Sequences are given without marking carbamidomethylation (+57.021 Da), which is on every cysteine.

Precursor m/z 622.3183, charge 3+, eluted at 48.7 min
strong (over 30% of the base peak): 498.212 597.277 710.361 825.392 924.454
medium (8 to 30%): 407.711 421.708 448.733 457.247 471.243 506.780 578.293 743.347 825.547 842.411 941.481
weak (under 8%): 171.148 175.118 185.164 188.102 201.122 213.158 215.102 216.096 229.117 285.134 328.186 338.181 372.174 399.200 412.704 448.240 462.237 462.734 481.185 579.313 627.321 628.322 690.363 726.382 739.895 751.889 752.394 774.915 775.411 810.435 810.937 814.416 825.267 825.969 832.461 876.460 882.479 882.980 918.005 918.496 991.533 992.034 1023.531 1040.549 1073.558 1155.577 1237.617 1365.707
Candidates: {"NTFHKDVVVDLVCYR": "secure, 99%"}
Calculated monoisotopic mass: 1863.9302 Da | Precursor mass error: +1.6 ppm | Bond coverage: 13 of 14 | Protein: 2-oxoglutarate dehydrogenase complex component E1 (Ogdh, Q60597) | Location: 495-509 | Observed mass: 1863.933 Da
Ions assigned:
- 175.118: y1
- 185.164: internal LV-CO
- 188.102: a2
- 201.122: internal DL-CO
- 213.158: internal LV
- 215.102: internal DV
- 216.096: b2
- 229.117: internal DL
- 285.134: internal FH
- 328.186: internal VDL
- 338.181: y2
- 372.174: b6²⁺
- 412.704: b7-H2O²⁺
- 421.708: b7²⁺
- 462.237: b8-H2O²⁺
- 462.734: y7²⁺
- 471.243: b8²⁺
- 481.185: y3-NH3
- 498.212: y3
- 578.293: b10²⁺
- 597.277: y4
- 628.322: b5
- 710.361: y5
- 743.347: b6
- 751.889: y12²⁺
- 752.394: y12²⁺ iso1
- 814.416: a7
- 825.392: y6
- 842.411: b7
- 924.454: y7
- 941.481: b8
- 1023.531: y8
- 1040.549: b9
- 1155.577: b10
- 1237.617: y10
- 1365.707: y11

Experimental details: The sample was taken from Mus musculus. Experimental condition: material: tibialis anterior muscle (pooled); extract: diGly (K-ε-GG) ubiquitin remnant peptide enrichment. Enzyme: trypsin. Recorded with HCD fragmentation (instrument: Orbitrap Fusion Lumos).